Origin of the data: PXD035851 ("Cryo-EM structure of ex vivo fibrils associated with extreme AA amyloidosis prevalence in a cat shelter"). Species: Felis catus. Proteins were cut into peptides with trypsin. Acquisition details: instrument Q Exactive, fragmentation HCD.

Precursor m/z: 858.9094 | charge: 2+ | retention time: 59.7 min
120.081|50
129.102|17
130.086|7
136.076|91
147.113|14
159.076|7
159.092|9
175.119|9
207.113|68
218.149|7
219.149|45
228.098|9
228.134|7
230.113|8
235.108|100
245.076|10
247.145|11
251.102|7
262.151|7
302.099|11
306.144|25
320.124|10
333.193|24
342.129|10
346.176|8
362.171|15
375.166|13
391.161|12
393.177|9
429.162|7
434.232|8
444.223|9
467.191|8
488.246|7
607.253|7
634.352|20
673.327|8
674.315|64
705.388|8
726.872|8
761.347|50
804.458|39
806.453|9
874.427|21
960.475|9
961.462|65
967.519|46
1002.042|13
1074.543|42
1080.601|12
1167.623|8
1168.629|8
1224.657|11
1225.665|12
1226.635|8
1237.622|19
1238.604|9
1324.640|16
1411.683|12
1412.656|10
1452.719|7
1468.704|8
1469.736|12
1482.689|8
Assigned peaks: {"147.113": "y1", "333.193": "y2", "674.315": "y5", "761.347": "y6", "874.427": "y7", "961.462": "y8", "1074.543": "y9", "1324.640": "y11", "1411.683": "y12", "235.108": "b2", "306.144": "b3", "393.177": "b4", "129.102": "y1-H2O", "130.086": "y1-NH3", "444.223": "y3-H2O", "375.166": "b4-H2O", "207.113": "a2", "159.076": "internal AS", "230.113": "internal AAS", "245.076": "internal N(+0.98)E", "251.102": "internal SY", "342.129": "internal PN(+0.98)E", "429.162": "internal SPN(+0.98)E", "136.076": "imm(Y)", "159.092": "imm(W)"}
Likeliest peptide: YAASSYLSLSPN(+0.98)EWK (95%)
Modifications: deamidation on N12; Formula: C79H113N17O26; Precursor error: -0.0 ppm; Backbone bonds with an ion: 10 of 14; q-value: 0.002; Order not fixed by the main ion series: Y1-A2, S5-Y6, P11-E13